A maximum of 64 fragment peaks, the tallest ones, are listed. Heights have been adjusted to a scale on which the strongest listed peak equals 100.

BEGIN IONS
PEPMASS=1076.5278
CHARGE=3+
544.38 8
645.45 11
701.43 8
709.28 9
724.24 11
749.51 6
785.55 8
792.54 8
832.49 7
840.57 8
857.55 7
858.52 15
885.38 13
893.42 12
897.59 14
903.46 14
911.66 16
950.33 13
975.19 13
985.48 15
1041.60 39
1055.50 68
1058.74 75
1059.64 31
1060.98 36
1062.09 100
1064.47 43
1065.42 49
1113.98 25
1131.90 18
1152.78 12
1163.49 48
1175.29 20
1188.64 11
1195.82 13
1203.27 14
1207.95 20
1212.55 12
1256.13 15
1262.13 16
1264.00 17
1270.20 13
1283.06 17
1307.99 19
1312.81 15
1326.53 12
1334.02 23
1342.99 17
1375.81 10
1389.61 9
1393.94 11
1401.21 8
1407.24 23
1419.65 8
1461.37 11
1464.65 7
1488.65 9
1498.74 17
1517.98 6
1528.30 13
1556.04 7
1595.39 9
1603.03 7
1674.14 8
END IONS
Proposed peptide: VTTSDGQTIVSNNVANAGWSFGQTFTGAQLR, probability 90%
Modifications: none; Molecular formula: C139H215N41O48; Bonds covered: 8 of 30; Protein: Expansin-A1 (EXPA1, Q9C554); Location: 220-250; Observed mass: 3226.562 Da; Residues whose order the peaks leave open: V1-Q7, T8-I9, S11-G18, S20-Q23, T24-F25, G27-R31
Matched peaks: y5+ = 544.38 | y6+ = 645.45 | y8+ = 893.42 | y12+ = 1312.81 | y13+ = 1498.74 | y21++ = 1113.98 | y22++ = 1163.49 | y24++ = 1270.20 | b9+ = 903.46 | b26++ = 1342.99 | y17-H2O++ = 897.59 | y20-H2O++ = 1060.98 | b9-H2O+ = 885.38 | b10-NH3+ = 985.48 | b25-H2O++ = 1283.06 | y7+ or b16-H2O++ = 792.54

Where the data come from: Sample source (organism): Arabidopsis thaliana. The peptides result from digestion with trypsin. The experiment used LTQ Orbitrap Velos as its mass spectrometer. Fragment masses are of low resolution, good to about 0.5 m/z.